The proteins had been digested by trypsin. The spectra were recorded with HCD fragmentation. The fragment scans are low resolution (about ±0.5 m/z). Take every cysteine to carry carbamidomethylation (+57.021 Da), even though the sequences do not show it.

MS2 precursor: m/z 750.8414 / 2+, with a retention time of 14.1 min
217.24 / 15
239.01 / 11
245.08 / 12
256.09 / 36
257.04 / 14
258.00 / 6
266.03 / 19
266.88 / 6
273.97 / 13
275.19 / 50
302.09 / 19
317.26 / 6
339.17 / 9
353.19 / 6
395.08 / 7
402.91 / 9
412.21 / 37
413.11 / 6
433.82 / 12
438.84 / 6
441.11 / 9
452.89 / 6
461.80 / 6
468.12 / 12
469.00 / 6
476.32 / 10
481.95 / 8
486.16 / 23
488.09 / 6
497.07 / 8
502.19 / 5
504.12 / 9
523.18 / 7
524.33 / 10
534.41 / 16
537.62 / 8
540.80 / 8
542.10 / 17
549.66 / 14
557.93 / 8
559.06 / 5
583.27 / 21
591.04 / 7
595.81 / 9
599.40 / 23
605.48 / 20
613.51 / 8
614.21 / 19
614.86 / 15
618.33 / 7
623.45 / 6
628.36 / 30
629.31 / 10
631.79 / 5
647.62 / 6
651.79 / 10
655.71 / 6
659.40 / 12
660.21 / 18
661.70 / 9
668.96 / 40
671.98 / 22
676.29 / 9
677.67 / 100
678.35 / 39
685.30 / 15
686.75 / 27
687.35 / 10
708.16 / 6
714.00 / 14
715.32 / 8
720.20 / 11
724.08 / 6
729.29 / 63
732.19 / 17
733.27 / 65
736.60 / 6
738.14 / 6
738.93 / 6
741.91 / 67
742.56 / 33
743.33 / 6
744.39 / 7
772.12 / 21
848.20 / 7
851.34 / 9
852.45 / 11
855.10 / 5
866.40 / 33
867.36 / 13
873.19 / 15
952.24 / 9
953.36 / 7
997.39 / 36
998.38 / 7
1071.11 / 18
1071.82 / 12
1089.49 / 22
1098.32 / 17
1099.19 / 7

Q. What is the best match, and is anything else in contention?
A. GTDETMHTSEHKK, probability 99%

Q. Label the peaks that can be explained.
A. b3-H2O 256.09 | b3 273.97 | y2 275.19 | y3 412.21 | y3 isotope 413.11 | y7^2+ 433.82 | b5-H2O 486.16 | b5 504.12 | y4-H2O 523.18 | y10^2+ or b11^2+ 614.21 | y5 628.36 | y5 isotope 629.31 | y11^2+ 671.98 | b12^2+ 677.67 | y6 729.29 | precursor-H2O^2+ 741.91 | y7 866.40 | y7 isotope 867.36 | b8 873.19 | y8 997.39 | y8 isotope 998.38 | b10 1089.49

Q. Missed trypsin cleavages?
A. No cut occurred after K12, so the count is 1.

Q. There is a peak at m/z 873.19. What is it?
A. The ion observed at m/z 873.19 is b8. It represents the first 8 residues (GTDETMHT), charge 1+.